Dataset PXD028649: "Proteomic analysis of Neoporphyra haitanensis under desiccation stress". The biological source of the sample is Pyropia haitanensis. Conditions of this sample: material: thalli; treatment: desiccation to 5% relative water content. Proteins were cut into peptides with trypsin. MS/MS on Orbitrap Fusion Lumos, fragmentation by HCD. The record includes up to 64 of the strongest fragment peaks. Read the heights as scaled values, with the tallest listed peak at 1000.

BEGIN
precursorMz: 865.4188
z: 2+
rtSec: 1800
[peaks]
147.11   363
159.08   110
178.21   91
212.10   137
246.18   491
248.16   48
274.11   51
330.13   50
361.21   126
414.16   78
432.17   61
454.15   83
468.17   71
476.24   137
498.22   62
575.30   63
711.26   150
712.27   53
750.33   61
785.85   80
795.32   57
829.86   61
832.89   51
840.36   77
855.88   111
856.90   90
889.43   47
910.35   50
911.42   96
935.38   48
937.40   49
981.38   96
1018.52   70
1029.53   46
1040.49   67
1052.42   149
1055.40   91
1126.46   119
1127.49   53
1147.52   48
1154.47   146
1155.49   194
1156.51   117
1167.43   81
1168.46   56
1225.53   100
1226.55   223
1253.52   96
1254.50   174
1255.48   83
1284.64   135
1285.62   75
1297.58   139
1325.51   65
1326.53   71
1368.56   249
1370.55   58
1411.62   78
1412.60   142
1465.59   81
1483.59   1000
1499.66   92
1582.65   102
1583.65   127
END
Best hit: ATASDPSAPDLVYTATK plus a sodium ion in place of a proton (+21.982 Da), site not determined
P(correct): 40%
Alternatives: something unlisted - 60%
Neutral mass: 1728.823 Da
Peaks accounted for:
| m/z | ion |
|---|---|
| 147.11 | y1 |
| 248.16 | y2 |
| 856.90 | prec-NH3²⁺ |
| 935.38 | b10 |
| 1029.53 | y9 |
| 1147.52 | b12 |
| 1284.64 | y12 |
| 1411.62 | b14 |